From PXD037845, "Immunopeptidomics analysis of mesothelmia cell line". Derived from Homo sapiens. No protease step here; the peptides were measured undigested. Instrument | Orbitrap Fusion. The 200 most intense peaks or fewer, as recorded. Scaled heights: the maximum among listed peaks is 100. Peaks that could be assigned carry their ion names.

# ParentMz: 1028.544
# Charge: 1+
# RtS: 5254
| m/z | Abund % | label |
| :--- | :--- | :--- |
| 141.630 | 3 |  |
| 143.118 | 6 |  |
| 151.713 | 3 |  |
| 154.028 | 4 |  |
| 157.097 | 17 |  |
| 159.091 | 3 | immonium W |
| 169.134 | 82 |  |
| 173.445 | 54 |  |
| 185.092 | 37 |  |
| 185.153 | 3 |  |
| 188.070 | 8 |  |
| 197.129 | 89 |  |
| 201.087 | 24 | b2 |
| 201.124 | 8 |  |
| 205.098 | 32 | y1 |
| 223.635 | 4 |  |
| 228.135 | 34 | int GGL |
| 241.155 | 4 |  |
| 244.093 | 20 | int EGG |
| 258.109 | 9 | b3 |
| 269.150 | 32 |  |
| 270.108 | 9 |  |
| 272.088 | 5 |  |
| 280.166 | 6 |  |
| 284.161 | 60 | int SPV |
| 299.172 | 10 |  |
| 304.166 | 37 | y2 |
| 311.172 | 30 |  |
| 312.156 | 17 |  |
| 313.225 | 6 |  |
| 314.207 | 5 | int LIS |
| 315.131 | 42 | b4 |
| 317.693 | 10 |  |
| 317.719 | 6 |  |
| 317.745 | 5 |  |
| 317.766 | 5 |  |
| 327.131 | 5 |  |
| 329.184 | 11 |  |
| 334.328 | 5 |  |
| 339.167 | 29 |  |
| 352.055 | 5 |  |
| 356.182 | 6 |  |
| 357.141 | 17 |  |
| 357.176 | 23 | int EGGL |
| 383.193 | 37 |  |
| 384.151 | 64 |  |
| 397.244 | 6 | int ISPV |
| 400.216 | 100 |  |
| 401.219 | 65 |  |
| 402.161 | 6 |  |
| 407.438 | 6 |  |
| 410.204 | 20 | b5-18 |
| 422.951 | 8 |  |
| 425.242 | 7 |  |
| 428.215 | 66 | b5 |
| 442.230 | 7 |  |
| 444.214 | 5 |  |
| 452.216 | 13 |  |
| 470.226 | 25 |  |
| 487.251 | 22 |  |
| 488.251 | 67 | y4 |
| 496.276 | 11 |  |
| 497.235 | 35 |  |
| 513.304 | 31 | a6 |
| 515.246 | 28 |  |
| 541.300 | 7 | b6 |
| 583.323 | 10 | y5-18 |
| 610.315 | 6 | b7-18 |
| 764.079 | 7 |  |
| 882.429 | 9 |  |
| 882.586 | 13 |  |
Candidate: AEGGLISPVW - firm
Formula: C48H73N11O14; Calculated mass: 1027.5338 Da; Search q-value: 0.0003; Protein match: Centrosomal protein of 68 kDa (CEP68, Q76N32); Protein positions: 47-56; Organism: Homo sapiens; Stretches of unproven order: A1-E2, S7-P8